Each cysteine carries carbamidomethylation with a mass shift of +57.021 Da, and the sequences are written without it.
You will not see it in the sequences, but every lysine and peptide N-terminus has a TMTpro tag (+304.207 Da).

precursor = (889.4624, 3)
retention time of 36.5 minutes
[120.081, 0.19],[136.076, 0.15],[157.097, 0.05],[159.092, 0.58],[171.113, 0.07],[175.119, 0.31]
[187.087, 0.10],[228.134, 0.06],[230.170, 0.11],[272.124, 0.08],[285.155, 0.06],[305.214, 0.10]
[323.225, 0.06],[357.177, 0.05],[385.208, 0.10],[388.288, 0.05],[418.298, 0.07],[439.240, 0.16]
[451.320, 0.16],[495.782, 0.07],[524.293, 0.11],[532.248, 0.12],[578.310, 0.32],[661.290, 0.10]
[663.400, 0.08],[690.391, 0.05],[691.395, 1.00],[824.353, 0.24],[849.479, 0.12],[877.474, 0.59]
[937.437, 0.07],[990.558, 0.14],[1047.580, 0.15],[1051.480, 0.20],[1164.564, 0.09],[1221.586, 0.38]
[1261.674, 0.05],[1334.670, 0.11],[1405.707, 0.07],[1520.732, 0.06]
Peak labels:
y1 +R 175.119
y4 +QND 532.248
y5 +E 661.290
y6 +Y 824.353
y7 +I 937.437
y8 +N 1051.480
y9 +L 1164.564
y10 +G 1221.586
y11 +L 1334.670
y12 +A 1405.707
y13 +D 1520.732
b3 +GSE 578.310
b4 +L 691.395
b5 +W 877.474
b6 +L 990.558
b7 +G 1047.580
b9 +VD 1261.674
a4 663.400
a5 849.479
int GV 157.097
int LG 171.113
int LN 228.134
int GVD 272.124
int GLN 285.155
int DALG 357.177
int LGVD 385.208
imm. Y 136.076
imm. W 159.092
whole tag 305.214
Peptide call: GSELWLGVDALGLNIYEQNDR
Chance of being right: 0.99
Molecular formula: C112[13C]7H185N29[15N]2O38
Precursor error: -0.7 ppm
Intensity explained: 83%
Cleavages seen: 16 of 20
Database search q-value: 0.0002

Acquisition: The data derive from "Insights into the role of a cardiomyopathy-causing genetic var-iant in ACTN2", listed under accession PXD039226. The sample was prepared from Mus musculus. Sample details: strain: C57BL/6J; material: embryonic heart ventricle; time: embryonic day 15.5; multiplexed genotypes: wild type and homozygous Actn2 p.Met228Thr (6 each). The peptides result from digestion with trypsin. The measurements were made on Q Exactive HF.